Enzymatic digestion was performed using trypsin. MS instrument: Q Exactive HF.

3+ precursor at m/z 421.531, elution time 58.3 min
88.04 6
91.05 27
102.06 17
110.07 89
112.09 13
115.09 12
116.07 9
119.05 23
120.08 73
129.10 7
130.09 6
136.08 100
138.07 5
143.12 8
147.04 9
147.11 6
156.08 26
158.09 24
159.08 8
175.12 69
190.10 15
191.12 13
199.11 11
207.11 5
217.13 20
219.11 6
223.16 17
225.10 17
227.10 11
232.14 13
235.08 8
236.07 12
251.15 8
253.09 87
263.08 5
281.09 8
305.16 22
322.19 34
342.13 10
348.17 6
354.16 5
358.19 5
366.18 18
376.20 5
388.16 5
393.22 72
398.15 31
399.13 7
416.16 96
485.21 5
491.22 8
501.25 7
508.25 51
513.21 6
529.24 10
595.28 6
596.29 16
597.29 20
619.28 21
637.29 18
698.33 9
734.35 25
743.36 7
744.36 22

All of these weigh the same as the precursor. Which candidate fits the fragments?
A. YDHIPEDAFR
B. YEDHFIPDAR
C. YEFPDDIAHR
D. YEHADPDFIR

Answer: A (YDHIPEDAFR). Matched b and y ions stand at 8 for A, 1 for B, 1 for C and 1 for D.

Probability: 99%
Peak assignments:
175.12 → y1
322.19 → y2
393.22 → y3
508.25 → y4
637.29 → y5
734.35 → y6
416.16 → b3
529.24 → b4
158.09 → y1-NH3
305.16 → y2-NH3
376.20 → y3-NH3
491.22 → y4-NH3
619.28 → y5-H2O
398.15 → b3-H2O
388.16 → a3
501.25 → a4
191.12 → internal AF-CO
199.11 → internal PE-CO
219.11 → internal AF
223.16 → internal HI-CO
225.10 → internal DH-CO
227.10 → internal PE
251.15 → internal HI
253.09 → internal DH
342.13 → internal PED
366.18 → internal DHI
88.04 → imm. D
102.06 → imm. E
110.07 → imm. H
112.09 → imm. R-NH3
120.08 → imm. F
136.08 → imm. Y